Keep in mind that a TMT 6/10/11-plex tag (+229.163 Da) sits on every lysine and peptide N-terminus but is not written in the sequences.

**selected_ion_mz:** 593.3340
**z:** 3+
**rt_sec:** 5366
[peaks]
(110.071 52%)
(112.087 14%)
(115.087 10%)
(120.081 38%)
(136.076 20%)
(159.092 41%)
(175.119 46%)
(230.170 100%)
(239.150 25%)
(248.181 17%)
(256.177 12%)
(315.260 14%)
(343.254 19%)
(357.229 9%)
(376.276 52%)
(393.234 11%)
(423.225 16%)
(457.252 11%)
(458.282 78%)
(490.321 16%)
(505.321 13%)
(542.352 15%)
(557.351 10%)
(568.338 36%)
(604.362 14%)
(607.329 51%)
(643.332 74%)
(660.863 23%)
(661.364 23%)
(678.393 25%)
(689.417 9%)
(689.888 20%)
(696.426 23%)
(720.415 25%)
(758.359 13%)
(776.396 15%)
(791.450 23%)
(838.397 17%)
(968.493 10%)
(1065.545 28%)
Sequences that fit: {"IDVRPPLDWGPQR": "near certain, 99%"}
Chemical formula: C78[13C]4H129N22[15N]O21
Calculated monoisotopic mass: 1776.9838 Da
Matched intensity: 58%
Bonds covered: 10 of 12
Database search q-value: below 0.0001
Protein match: Pleckstrin homology domain-containing family A member 4 (PLEKHA4, Q9H4M7)
Protein's organism: Homo sapiens
Neutral mass: 1776.980 Da
Fragment ions: Imm-R-NH3 (112.087); Imm-W (159.092); y1 (175.119); whole tag (230.170); internal-VR (256.177); a1 (315.260); b1 (343.254); b4 2+ (357.229); internal-PPLD (423.225); y4 (457.252); b2 (458.282); b3 (557.351); b8 2+ (568.338); y5 (643.332); y11 2+ (660.863); y11 2+ isotope (661.364); b10 2+ (689.888); b4-NH3 (696.426); y6 (758.359); y8 (968.493); y9 (1065.545)

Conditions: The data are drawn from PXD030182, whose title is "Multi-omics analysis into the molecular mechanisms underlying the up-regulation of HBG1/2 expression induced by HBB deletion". The sample analysed here came from Homo sapiens. Experimental condition: strain: HUDEP2; material: cells; mixed conditions: wild type and HBB knockout. The digesting enzyme was trypsin. The instrument in this experiment was LTQ Orbitrap; ions were fragmented by HCD.